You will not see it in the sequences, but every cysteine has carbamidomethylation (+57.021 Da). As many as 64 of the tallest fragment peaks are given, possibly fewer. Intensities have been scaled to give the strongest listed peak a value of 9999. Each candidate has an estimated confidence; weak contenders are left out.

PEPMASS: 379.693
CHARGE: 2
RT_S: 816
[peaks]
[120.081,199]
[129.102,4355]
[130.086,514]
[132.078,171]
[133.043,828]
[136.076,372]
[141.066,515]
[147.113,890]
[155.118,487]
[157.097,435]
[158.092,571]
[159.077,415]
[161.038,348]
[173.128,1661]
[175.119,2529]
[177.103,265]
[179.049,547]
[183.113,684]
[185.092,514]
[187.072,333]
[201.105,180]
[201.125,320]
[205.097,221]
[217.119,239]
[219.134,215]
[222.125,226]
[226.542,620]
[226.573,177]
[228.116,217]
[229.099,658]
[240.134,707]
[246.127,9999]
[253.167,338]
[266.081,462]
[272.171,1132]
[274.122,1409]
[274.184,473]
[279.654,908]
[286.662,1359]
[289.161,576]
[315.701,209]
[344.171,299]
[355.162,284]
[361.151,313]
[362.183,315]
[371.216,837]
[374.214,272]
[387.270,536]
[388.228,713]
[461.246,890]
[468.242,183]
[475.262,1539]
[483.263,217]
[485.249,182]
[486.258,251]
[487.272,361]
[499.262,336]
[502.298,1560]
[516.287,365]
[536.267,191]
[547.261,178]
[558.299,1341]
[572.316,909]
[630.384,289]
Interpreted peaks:
175.119: y1
289.161: y3
388.228: y4
475.262: y5
572.316: y6
286.662: y6^2
344.171: y7^2
187.072: b2
158.092: y1-17
159.077: a2
Call: ADPSVGGR
How sure: near certain, 99%
Theoretical neutral mass: 757.3719 Da; Share of listed intensity explained: 19%; Bonds covered: 6 of 7; From protein: Redox protein, regulator of disulfide bond formation (Ferpe_1181, H9UCN1); Taxon: Fervidobacterium pennivorans; Specificity: one end was not made by the enzyme; Order not shown by the fragments: none

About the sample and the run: Biological source: Fervidobacterium pennivorans DSM 9078. Sample conditions: strain: DSM 9078; genome: CP003260. The proteins underwent trypsin digestion. The mass spectrometer used for acquisition was Orbitrap Exploris 480.